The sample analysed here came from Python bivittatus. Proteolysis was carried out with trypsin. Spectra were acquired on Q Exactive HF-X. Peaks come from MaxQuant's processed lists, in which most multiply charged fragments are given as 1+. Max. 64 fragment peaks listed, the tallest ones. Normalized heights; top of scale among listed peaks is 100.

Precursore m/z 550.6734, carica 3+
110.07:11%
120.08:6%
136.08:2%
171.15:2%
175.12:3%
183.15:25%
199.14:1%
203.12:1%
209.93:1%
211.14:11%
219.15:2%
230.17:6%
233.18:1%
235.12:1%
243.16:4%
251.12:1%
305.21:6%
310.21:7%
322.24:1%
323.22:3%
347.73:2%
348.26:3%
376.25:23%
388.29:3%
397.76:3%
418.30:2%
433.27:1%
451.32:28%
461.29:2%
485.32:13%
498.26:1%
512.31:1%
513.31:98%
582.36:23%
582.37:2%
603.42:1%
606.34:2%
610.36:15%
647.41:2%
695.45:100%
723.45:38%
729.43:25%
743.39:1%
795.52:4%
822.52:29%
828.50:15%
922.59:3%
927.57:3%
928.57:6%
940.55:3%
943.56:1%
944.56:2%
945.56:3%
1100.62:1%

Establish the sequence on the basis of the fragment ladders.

Taking the precursor at m/z 550.6734 with its charge of 3+, we get a neutral mass of 1648.998 Da.

Reading the y ions from the C-terminus, with water plus a proton (19.018) as the start:
y1 451.32: +432.30 = K(+304.21)
y2 582.36: +131.04 = M
y3 729.43: +147.07 = F
y4 828.50: +99.07 = V
y5 927.57: +99.07 = V
MH+ - last y ion: 722.44 = residues not identified by this step

b ladder, starting at 1.007 for a proton, read from the N-terminus:
b1 376.25: +375.24 = A with the terminal +304.21
b2 513.31: +137.06 = H
b3 610.36: +97.05 = P
b4 723.45: +113.09 = L/I
b5 822.52: +99.07 = V

The spectrum matches [+304.2071]-AHPIVVFMK[+304.2071], whose calculated mass is 1648.998 Da. Note that the steps do not separate L from I.

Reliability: near certain
Explained peaks: Imm-H 110.07; Imm-F 120.08; internal VV-CO 171.15; internal PI-CO 183.15; internal VV 199.14; internal PI 211.14; internal HP 235.12; intact tag 305.21; internal PIV 310.21; a1 348.26; b1 376.25; y1 451.32; b6^2+ 461.29; a2 485.32; b2 513.31; y2 582.36; a3 582.37; b3 610.36; a4 695.45; b4 723.45; y3 729.43; b5 822.52; y4 828.50; y5 927.57